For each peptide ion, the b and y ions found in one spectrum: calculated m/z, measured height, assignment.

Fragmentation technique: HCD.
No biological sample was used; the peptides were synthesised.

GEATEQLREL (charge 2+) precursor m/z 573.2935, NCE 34
132.102 = 5% y1; 187.071 = 100% b2; 258.108 = 26% b3; 261.145 = 2% y2
329.698 = 1% y5^2; 359.156 = 11% b4; 394.219 = 1% y6^2; 417.246 = 33% y3
444.743 = 2% y7^2; 480.261 = 1% y8^2; 488.199 = 1% b5; 507.746 = 1% b9^2
530.330 = 31% y4; 616.257 = 1% b6; 658.388 = 42% y5; 787.431 = 42% y6
885.442 = 3% b8; 888.479 = 38% y7; 959.516 = 32% y8; 1014.485 = 1% b9

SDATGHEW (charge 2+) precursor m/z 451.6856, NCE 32
203.066 = 100% b2; 205.097 = 8% y1; 274.103 = 13% b3; 285.119 = 3% b6^2
315.138 = 2% y5^2; 334.140 = 4% y2; 375.151 = 2% b4; 471.199 = 27% y3
528.220 = 32% y4; 569.231 = 2% b6; 629.268 = 39% y5; 698.274 = 2% b7
700.305 = 42% y6; 815.332 = 9% y7

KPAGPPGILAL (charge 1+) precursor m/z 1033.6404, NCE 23
451.266 = 27% b5; 680.434 = 100% y7; 718.425 = 88% b8; 737.456 = 80% y8
808.493 = 52% y9; 831.509 = 71% b9; 902.546 = 83% b10; 905.545 = 56% y10

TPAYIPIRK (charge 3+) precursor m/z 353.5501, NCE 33
147.113 = 4% y1; 199.108 = 9% b2; 257.179 = 16% y4^2; 270.145 = 20% b3
303.214 = 10% y2; 313.721 = 2% y5^2; 416.298 = 18% y3; 433.208 = 5% b4
479.298 = 1% y8^2; 513.351 = 100% y4; 626.435 = 14% y5; 789.498 = 12% y6
860.535 = 10% y7

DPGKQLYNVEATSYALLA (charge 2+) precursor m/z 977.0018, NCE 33
203.139 = 64% y2; 213.087 = 14% b2; 270.108 = 7% b3; 316.223 = 10% y3
398.203 = 32% b4; 508.264 = 36% b9^2; 526.262 = 25% b5; 572.785 = 100% b10^2
608.304 = 99% b11^2; 639.346 = 62% b6; 658.828 = 35% b12^2; 702.344 = 15% b13^2
783.875 = 17% b14^2; 802.409 = 71% b7; 819.394 = 49% b15^2; 875.936 = 13% b16^2
916.452 = 36% b8; 932.478 = 8% b17^2; 1015.521 = 52% b9; 1144.563 = 39% b10
1215.600 = 33% b11; 1316.648 = 14% b12; 1403.680 = 16% b13; 1637.781 = 7% b15

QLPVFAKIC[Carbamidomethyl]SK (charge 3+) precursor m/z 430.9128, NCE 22
147.113 = 1% y1; 234.145 = 1% y2; 242.150 = 6% b2; 254.133 = 1% y4^2
318.181 = 1% y5^2; 339.203 = 1% b3; 353.699 = 3% y6^2; 394.175 = 1% y3
427.234 = 14% y7^2; 476.768 = 7% y8^2; 507.260 = 3% y4; 525.294 = 100% y9^2
572.813 = 1% b10^2; 581.836 = 3% y10^2; 585.340 = 1% b5; 635.354 = 2% y5
706.392 = 2% y6; 853.460 = 4% y7; 952.528 = 1% y8

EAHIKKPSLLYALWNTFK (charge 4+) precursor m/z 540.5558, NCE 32
147.113 = 32% y1; 226.119 = 4% b4^2; 294.181 = 19% y2; 338.146 = 34% b3
348.179 = 13% y5^2; 395.229 = 21% y3; 404.721 = 6% y6^2; 451.230 = 15% b4
509.272 = 60% y4; 559.340 = 9% b10^2; 640.872 = 26% b11^2; 676.390 = 65% b12^2
677.391 = 16% y17^3; 695.351 = 100% y5; 732.932 = 22% b13^2; 808.435 = 27% y6
879.472 = 11% y7

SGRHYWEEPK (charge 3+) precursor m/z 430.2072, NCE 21
145.061 = 1% b2; 147.113 = 5% y1; 219.614 = 6% b4^2; 244.166 = 51% y2
301.146 = 8% b5^2; 344.669 = 1% y5^2; 373.208 = 1% y3; 394.185 = 12% b6^2
426.200 = 18% y6^2; 438.221 = 22% b4; 458.707 = 21% b7^2; 494.730 = 1% y7^2
502.251 = 11% y4; 523.228 = 100% b8^2; 571.754 = 8% b9^2; 572.780 = 1% y8^2
601.284 = 9% b5; 601.291 = 9% y9^2; 688.330 = 12% y5; 787.363 = 2% b6
851.393 = 3% y6; 916.406 = 2% b7; 1045.449 = 1% b8

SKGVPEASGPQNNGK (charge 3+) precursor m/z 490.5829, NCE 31
147.113 = 7% y1; 216.134 = 12% b2; 299.663 = 8% b6^2; 318.177 = 11% y3
329.169 = 100% y6^2; 335.182 = 9% b7^2; 357.680 = 44% y7^2; 372.224 = 40% b4
401.196 = 15% y8^2; 432.220 = 36% y4; 549.762 = 27% y11^2; 560.279 = 17% y5
598.320 = 44% b6; 657.331 = 75% y6; 669.357 = 28% b7; 714.353 = 55% y7
756.389 = 9% b8; 801.385 = 50% y8; 872.422 = 11% y9